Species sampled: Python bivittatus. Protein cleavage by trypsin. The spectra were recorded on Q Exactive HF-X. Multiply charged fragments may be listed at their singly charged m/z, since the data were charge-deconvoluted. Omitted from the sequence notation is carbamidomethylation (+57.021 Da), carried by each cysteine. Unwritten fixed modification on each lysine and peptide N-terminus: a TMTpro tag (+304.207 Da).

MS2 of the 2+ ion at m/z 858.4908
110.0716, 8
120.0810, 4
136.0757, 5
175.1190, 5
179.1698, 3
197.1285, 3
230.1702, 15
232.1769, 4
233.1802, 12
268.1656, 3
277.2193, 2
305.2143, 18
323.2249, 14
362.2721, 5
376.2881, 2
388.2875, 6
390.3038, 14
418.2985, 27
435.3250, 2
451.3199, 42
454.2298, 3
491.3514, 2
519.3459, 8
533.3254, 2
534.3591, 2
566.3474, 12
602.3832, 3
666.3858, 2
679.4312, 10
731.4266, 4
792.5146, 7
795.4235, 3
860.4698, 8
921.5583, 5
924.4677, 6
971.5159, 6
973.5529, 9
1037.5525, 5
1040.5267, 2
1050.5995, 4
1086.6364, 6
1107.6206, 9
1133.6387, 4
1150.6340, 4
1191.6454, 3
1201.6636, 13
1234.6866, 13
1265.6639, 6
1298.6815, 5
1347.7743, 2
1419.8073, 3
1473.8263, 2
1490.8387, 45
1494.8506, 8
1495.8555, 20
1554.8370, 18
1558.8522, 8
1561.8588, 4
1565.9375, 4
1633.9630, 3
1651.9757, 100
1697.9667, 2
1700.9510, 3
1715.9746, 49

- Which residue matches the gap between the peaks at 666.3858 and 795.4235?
  The distance between the peaks is 129.0377, which fits the residue mass of glutamate (E), 129.0426.

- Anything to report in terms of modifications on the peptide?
  Yes, this peptide has oxidation on M3.

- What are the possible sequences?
  ITM[Oxidation]EELLDK
Est. probability: 99%

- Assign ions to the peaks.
  305.21 [intact tag] | 390.30 [a1+] | 418.30 [b1+] | 451.32 [y1+] | 491.35 [a2+] | 519.35 [b2+] | 566.35 [y2+] | 602.38 [b3-CH4SO+] | 666.39 [b3+] | 679.43 [y3+] | 731.43 [b4-CH4SO+] | 792.51 [y4+] | 795.42 [b4+] | 860.47 [b5-CH4SO+] | 921.56 [y5+] | 924.47 [b5+] | 973.55 [b6-CH4SO+] | 1037.55 [b6+] | 1050.60 [y6+] | 1086.64 [b7-CH4SO+] | 1133.64 [y7-CH4SO+] | 1150.63 [b7+] | 1201.66 [b8-CH4SO+] | 1234.69 [y8-CH4SO+] | 1265.66 [b8+] | 1298.68 [y8+] | 1715.97 [precursor+]

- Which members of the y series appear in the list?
  y1, y2, y3, y4, y5, y6 and y8.

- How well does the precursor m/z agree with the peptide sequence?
  The calculated m/z is 858.4909, so the error is -0.1 ppm.

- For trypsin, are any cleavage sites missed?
  No.